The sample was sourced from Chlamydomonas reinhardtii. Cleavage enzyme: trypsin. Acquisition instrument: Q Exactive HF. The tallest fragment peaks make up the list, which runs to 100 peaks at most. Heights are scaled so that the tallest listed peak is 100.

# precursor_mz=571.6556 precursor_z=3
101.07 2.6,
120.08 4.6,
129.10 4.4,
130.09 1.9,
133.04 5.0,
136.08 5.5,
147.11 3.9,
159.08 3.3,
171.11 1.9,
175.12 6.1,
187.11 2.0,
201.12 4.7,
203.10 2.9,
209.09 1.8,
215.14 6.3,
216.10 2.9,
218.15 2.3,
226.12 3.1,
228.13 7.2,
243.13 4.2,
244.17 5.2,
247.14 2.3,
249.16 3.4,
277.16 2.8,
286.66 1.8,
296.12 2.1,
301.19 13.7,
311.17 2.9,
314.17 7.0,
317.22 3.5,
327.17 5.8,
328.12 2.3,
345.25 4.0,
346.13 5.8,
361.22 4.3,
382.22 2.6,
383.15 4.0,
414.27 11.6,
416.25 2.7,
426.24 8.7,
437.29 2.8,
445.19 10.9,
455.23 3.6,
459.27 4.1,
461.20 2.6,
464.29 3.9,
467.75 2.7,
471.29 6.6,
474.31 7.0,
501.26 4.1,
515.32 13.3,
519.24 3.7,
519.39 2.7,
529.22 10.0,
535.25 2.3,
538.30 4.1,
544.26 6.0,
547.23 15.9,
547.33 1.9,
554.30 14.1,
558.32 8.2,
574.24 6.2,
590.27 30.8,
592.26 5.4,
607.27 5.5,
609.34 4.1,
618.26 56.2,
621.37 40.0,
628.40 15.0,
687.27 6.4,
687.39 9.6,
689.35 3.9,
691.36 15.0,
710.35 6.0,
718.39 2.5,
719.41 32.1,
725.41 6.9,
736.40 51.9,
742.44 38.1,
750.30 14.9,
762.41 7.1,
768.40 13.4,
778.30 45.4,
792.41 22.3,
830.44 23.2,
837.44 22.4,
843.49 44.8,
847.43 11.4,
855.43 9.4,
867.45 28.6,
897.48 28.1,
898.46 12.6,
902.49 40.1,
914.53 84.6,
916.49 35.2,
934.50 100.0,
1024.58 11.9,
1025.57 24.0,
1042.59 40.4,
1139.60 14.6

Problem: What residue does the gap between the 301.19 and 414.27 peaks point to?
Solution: Delta = 113.08; match: leucine or isoleucine (L/I) (residue mass 113.08).

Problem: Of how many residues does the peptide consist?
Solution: Its length is 17 residues.

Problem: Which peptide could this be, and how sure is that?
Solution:
1. VTGSVQVQATNLTLGPK (99%)

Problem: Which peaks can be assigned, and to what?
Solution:
mz,ion
914.53,y9
843.49,y8
1042.59,y10
742.44,y7
719.41,y14-H2O++
1025.57,y10-NH3
628.40,y6
554.30,b6-H2O
301.19,y3
515.32,y5
1024.58,y10-H2O
414.27,y4
426.24,b5-H2O
327.17,b4-H2O
244.17,y2
201.12,b2
129.10,y1-H2O
147.11,y1
249.16,y5-H2O++
101.07,Imm-Q
130.09,y1-NH3
Apparently also in the isolation window: RC(cam)ETAC(cam)PTDFLSVR (3+, m/z 571.27): y1 175.12, y3 361.22, y4 474.31, b5 618.26, y5 621.37, y6 736.40, b6 778.30, y7 837.44, y8 934.50